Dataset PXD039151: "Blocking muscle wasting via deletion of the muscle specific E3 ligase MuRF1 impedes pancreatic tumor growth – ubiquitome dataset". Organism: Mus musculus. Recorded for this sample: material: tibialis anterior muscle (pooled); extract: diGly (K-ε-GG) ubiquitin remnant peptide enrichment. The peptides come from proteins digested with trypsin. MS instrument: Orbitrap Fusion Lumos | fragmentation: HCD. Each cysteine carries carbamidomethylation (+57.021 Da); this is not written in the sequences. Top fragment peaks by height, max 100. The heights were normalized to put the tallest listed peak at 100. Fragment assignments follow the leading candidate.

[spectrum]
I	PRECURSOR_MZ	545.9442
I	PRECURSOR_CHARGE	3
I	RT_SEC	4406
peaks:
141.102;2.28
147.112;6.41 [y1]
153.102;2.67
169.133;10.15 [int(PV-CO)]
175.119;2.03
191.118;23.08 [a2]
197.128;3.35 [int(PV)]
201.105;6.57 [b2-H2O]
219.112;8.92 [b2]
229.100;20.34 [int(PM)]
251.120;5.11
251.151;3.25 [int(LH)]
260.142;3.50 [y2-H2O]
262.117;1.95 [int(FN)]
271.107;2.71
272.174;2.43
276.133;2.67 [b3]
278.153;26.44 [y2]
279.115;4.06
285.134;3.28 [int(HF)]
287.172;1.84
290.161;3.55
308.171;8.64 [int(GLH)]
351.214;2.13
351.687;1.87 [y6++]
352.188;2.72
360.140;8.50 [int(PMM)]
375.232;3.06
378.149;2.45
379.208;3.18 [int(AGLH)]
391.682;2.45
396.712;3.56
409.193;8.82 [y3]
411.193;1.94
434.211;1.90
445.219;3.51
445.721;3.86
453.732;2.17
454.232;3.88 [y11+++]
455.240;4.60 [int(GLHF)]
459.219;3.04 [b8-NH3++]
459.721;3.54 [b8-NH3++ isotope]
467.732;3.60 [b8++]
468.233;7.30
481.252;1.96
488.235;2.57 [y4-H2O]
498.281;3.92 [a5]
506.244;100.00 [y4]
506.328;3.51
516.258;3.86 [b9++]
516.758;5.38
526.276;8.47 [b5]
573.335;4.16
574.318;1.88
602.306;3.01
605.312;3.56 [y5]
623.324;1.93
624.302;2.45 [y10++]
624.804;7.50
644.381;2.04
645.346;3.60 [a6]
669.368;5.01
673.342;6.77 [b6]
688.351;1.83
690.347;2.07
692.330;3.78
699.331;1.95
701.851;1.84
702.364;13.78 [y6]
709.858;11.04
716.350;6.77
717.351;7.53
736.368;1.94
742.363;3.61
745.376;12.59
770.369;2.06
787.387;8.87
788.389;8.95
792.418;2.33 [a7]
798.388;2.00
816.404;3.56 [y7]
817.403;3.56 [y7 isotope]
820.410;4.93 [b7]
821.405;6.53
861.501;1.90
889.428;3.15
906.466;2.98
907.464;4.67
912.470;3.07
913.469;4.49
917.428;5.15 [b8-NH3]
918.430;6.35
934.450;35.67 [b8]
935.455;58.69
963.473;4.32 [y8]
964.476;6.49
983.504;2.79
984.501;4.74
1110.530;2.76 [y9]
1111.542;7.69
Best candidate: FAGLHFFNPVPMMK
Conf.: very high, 99%
Molecular formula: C79H114N18O16S2 | Monoisotopic mass: 1634.8102 Da | Precursor mass error: +0.4 ppm | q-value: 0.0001 | Organism: Mus musculus | Precursor neutral mass: 1634.811 Da | Residues whose order the peaks leave open: F1-A2